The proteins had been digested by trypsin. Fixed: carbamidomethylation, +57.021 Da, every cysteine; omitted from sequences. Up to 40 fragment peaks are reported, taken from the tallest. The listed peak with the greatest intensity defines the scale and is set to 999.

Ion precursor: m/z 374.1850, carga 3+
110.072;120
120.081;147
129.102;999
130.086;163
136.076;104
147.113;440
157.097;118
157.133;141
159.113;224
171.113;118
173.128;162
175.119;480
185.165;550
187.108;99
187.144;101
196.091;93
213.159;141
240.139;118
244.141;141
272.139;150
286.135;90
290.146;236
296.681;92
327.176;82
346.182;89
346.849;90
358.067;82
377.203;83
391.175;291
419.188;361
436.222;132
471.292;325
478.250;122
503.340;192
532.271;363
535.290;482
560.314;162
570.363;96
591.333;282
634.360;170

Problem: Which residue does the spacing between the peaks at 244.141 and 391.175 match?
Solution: The match is methionine (M) with oxidation: gap 147.034, residue mass 147.035.

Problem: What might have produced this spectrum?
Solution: SRM(+15.99)PTLEDR
Conf.: firm, 99%

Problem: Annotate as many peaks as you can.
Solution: y1 at 175.12, y2 at 290.15, y3 at 419.19, y4 at 532.27, b2 at 244.14, b3 at 391.18, b3(2+) at 196.09, b3-CH4SO at 327.18, b5-H2O(2+) at 286.14

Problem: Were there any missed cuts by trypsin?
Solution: Yes, 1; the enzyme did not cut after R2.

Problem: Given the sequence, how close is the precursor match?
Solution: Calc. m/z 374.1854, error -1.0 ppm.

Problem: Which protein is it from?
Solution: Cytochrome P450 2F2 (Cyp2f2, P33267), residues 335 to 343.